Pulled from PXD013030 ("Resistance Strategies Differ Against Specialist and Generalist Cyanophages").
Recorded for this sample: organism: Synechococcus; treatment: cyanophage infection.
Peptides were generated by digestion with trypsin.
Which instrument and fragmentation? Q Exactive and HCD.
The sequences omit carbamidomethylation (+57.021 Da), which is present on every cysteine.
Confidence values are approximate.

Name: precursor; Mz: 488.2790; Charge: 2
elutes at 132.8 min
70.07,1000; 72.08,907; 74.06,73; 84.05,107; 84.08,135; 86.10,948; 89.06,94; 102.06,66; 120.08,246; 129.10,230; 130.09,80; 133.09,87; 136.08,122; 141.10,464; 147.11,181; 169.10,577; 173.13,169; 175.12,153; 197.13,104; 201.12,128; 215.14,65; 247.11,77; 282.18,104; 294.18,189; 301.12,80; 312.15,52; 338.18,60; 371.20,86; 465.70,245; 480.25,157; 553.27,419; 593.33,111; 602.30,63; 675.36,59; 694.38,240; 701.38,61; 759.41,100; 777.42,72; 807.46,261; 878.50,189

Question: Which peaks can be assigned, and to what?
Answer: 147.11 y1, 294.18 y2, 480.25 y4, 593.33 y5, 694.38 y6, 807.46 y7, 878.50 y8, 169.10 b2, 282.18 b3, 129.10 y1-H2O, 130.09 y1-NH3, 141.10 a2, 197.13 internal LT-H2O, 215.14 internal LT, 70.07 P immonium, 74.06 T immonium, 84.05 E-H2O immonium, 84.08 K-NH3 immonium, 86.10 L/I immonium, 102.06 E immonium, 120.08 F immonium

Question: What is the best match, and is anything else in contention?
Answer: PALTIGEFK
Conf.: 0.99

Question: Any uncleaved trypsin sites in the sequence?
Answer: Missed sites: 0.

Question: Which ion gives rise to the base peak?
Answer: The peak at m/z 70.07 is assigned to P immonium, which represents the immonium ion of proline.

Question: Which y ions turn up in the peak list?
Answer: y1, y2, y4, y5, y6, y7 and y8.

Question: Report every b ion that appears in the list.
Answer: b2 and b3.